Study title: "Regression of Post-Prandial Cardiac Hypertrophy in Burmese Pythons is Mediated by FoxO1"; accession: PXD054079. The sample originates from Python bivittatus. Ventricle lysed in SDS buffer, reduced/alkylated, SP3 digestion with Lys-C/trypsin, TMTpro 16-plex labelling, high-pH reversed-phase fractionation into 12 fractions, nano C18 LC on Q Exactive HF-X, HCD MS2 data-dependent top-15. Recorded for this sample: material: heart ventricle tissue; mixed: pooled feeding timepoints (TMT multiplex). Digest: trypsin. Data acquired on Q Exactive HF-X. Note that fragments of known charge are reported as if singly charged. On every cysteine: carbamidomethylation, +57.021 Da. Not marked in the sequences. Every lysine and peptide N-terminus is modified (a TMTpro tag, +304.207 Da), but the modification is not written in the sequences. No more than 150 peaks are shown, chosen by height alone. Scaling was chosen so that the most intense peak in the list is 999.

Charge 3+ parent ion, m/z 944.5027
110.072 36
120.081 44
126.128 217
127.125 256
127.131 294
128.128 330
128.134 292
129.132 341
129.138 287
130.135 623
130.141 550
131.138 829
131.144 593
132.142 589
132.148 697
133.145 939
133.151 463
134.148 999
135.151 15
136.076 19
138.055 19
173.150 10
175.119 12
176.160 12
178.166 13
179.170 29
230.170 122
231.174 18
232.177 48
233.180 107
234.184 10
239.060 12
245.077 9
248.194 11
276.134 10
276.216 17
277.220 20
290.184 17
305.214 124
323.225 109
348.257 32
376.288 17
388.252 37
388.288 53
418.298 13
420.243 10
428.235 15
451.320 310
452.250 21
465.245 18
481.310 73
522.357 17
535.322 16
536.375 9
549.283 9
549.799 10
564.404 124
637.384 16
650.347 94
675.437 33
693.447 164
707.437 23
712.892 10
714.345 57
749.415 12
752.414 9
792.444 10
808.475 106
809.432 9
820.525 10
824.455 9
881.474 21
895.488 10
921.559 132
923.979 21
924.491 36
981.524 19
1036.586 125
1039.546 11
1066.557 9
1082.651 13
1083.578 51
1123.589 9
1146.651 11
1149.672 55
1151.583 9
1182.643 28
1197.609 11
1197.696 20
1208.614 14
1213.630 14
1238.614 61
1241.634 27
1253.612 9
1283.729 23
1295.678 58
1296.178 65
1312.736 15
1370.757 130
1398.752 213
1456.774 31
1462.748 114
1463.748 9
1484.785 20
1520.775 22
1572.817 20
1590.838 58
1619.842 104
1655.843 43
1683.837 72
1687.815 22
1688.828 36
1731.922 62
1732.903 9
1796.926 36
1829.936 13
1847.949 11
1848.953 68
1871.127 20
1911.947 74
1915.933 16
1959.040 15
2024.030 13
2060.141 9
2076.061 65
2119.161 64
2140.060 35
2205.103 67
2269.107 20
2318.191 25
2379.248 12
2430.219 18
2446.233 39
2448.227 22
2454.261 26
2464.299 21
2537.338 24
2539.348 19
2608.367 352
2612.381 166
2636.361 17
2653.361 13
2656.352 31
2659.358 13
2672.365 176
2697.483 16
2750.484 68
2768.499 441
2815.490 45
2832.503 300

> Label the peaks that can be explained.
- 120.081: imm F
- 126.128: reporter
- 127.125: reporter
- 127.131: reporter
- 128.128: reporter
- 128.134: reporter
- 129.132: reporter
- 129.138: reporter
- 130.135: reporter
- 130.141: reporter
- 131.138: reporter
- 131.144: reporter
- 132.142: reporter
- 132.148: reporter
- 133.145: reporter
- 133.151: reporter
- 134.148: reporter
- 135.151: reporter
- 136.076: imm Y
- 305.214: cleaved tag
- 451.320: y1
- 452.250: b1
- 535.322: b2-CH4SO
- 564.404: y2
- 650.347: b3-CH4SO
- 675.437: y3-H2O
- 693.447: y3
- 714.345: b3
- 749.415: int DKNS
- 808.475: y4
- 921.559: y5
- 1036.586: y6
- 1082.651: b4-CH4SO
- 1146.651: b4
- 1149.672: y7
- 1283.729: b6-CH4SO
- 1312.736: y8
- 1398.752: b7-CH4SO
- 1462.748: b7
- 1463.748: b7 13C
- 1484.785: y10
- 1731.922: b10-CH4SO
- 1732.903: b10-CH4SO 13C
- 2024.030: b12

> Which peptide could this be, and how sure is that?
M[Oxidation]FDKNSDGYIDLDELK
Posterior probability: 0.99

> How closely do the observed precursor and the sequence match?
The calculated value is m/z 944.5033, and the resulting error is -0.6 ppm.

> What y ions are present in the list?
y1, y2, y3, y4, y5, y6, y7, y8 and y10.